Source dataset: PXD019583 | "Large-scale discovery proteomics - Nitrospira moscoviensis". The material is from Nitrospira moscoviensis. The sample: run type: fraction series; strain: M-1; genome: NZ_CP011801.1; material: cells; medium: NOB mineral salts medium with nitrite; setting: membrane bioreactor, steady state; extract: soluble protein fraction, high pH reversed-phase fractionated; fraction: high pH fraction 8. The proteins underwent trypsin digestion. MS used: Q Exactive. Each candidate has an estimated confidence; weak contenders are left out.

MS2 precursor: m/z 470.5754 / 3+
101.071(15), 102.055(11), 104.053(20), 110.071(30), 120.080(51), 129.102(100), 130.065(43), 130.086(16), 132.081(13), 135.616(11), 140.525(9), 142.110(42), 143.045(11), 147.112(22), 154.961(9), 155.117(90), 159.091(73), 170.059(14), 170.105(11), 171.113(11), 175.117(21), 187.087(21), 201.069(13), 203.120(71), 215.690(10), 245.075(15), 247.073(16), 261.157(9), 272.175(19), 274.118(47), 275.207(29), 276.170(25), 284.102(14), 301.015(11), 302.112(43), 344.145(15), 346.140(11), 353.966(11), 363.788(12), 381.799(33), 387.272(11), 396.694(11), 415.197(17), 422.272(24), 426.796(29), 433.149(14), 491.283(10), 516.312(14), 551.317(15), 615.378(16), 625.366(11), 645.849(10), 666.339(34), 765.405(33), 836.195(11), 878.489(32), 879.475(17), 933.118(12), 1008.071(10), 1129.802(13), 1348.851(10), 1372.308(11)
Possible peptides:
1. VMDWLVDEFKK: 0.99
PTMs: none | Elemental formula: C66H100N14O18S | Precursor error: -1.2 ppm | Bond coverage: 8 of 10 | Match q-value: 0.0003 | Taxon: Nitrospira moscoviensis | Precursor neutral mass: 1408.704 Da
Fragment ions:
129.102	y1-H2O
159.091	immonium W
203.120	a2
120.080	immonium F
666.339	y5
765.405	y6
878.489	y7
275.207	y2
422.272	y3
147.112	y1
104.053	immonium M
415.197	int. DWL
130.086	y1-NH3
344.145	int. VDE
551.317	y4
433.149	int. MDW
102.055	immonium E
346.140	b3